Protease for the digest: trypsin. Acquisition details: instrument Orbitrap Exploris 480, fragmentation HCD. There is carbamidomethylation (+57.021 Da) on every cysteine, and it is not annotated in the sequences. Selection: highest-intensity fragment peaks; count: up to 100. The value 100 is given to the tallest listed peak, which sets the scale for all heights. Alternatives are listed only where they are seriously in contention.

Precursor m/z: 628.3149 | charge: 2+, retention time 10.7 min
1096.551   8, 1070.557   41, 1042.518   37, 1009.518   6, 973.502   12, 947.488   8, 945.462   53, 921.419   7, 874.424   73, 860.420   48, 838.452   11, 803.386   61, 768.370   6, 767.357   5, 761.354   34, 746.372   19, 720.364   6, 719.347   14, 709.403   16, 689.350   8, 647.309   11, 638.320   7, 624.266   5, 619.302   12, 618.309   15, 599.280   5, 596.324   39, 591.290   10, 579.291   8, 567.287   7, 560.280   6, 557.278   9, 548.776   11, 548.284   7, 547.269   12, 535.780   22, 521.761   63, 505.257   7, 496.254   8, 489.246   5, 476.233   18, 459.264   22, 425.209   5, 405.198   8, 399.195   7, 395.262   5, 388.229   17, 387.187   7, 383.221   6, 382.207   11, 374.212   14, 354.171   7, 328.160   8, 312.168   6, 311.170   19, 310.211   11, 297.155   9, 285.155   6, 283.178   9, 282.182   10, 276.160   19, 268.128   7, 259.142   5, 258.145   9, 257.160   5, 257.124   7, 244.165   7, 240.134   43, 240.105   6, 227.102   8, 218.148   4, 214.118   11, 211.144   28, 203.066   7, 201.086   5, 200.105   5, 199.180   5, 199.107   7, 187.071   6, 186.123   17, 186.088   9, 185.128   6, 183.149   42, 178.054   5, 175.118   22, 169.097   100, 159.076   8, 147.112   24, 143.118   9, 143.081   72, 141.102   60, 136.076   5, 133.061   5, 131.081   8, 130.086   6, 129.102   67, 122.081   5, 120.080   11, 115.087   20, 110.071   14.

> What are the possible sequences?
AAAPAAGGAAAAEEK
Confidence: confident, 99%

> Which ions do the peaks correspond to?
115.087 [a2], 129.102 [y1-H2O], 130.086 [y1-NH3], 143.081 [b2], 147.112 [y1], 186.088 [internal AGG], 186.123 [a3], 200.105 [internal AAG], 214.118 [b3], 240.134 [internal AAP], 257.124 [internal AAGG], 258.145 [y2-H2O], 283.178 [a4], 285.155 [internal AAAA], 297.155 [internal PAAG], 311.170 [b4], 382.207 [b5], 387.187 [y3-H2O], 405.198 [y3], 476.233 [y4], 521.761 [y12++], 547.269 [y5], 557.278 [y13++], 567.287 [b8], 618.309 [y6], 638.320 [b9], 689.350 [y7], 746.372 [y8], 803.386 [y9], 874.424 [y10], 945.462 [y11], 1042.518 [y12]

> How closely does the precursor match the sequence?
Referenced to the computed m/z of 628.3175, the error is -4.1 ppm.